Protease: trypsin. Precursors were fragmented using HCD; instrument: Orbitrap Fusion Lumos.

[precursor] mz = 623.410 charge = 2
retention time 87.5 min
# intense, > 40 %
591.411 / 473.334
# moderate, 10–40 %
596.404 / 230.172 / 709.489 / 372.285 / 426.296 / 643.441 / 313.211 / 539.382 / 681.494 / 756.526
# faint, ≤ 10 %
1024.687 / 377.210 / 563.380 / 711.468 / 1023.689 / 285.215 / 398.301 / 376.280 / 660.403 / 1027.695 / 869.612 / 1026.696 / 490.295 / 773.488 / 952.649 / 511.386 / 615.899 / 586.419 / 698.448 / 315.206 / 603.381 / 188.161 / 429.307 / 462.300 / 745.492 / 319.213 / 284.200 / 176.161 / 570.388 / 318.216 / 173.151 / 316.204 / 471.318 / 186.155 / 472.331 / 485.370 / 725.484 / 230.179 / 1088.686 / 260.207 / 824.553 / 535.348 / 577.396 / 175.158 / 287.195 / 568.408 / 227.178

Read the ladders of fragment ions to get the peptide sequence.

The 2+ precursor at m/z 623.410 corresponds to a neutral mass of 1244.805 Da.

y ladder (C-terminus first), start = water + proton (19.018):
y1 376.280: +357.262 = K(+229.16)
y2 473.334: +97.054 = P
y3 586.419: +113.085 = L/I
y4 643.441: +57.022 = G
y5 756.526: +113.085 = L/I
y6 869.612: +113.086 = L/I
Gap between the last y ion and the whole peptide (MH+): 376.20 = M(+15.99) with the terminal +229.16

We read the b series from the N-terminus, starting from a proton (1.007):
b1 377.210: +376.203 = M(+15.99) with the terminal +229.16
b2 490.295: +113.085 = L/I
b3 603.381: +113.086 = L/I
b4 660.403: +57.022 = G
b5 773.488: +113.085 = L/I
MH+ less water exceeds the last b ion by 454.31, corresponding to a gap consistent with K(+229.16) + P

(+229.16)-M(+15.99)IIGIPK(+229.16) is the matched peptide, and its calculated mass is 1244.793 Da. Note that the steps do not separate L from I.

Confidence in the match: confident
Fragment ions:
  230.172 cleaved tag
  284.200 IIG internal
  376.280 y1
  377.210 b1
  426.296 b2-CH4SO
  462.300 a2
  473.334 y2
  490.295 b2
  539.382 b3-CH4SO
  568.408 y3-H2O
  586.419 y3
  591.411 p-CH4SO^2
  596.404 b4-CH4SO
  603.381 b3
  643.441 y4
  660.403 b4
  709.489 b5-CH4SO
  745.492 a5
  756.526 y5
  773.488 b5
  869.612 y6